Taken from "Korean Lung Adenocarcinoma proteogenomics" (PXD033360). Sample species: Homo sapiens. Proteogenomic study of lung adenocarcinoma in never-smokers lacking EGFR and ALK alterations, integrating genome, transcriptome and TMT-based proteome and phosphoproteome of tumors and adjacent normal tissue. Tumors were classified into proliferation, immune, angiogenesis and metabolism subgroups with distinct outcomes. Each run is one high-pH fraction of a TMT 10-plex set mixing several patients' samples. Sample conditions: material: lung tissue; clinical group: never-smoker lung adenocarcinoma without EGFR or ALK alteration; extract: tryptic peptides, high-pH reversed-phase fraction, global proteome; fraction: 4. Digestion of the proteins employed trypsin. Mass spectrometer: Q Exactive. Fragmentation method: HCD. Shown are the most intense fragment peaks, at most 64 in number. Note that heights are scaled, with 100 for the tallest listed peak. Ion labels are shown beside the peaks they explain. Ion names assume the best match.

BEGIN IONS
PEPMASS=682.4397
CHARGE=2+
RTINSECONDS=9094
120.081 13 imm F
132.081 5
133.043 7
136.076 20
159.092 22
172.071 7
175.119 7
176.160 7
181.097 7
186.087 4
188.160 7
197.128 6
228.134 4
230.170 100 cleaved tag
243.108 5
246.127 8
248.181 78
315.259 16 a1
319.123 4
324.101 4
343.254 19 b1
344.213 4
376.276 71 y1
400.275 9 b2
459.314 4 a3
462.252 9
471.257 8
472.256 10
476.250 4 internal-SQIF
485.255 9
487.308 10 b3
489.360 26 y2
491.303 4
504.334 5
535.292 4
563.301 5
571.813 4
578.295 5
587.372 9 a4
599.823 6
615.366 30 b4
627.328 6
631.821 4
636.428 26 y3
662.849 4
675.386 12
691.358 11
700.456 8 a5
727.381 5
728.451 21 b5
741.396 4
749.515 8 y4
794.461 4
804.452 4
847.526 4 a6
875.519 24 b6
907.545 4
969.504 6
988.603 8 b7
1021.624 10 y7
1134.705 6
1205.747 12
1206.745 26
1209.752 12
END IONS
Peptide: [TMT6plex]-LGSQIFIK[TMT6plex] [99%]
Modified residues: a TMT 6/10/11-plex tag on the N-terminus and a TMT 6/10/11-plex tag on K8 | Explained intensity: 52% | Bond coverage: 7 of 7 | Species: Homo sapiens | Precursor neutral mass: 1362.865 Da | Stretches of unproven order: none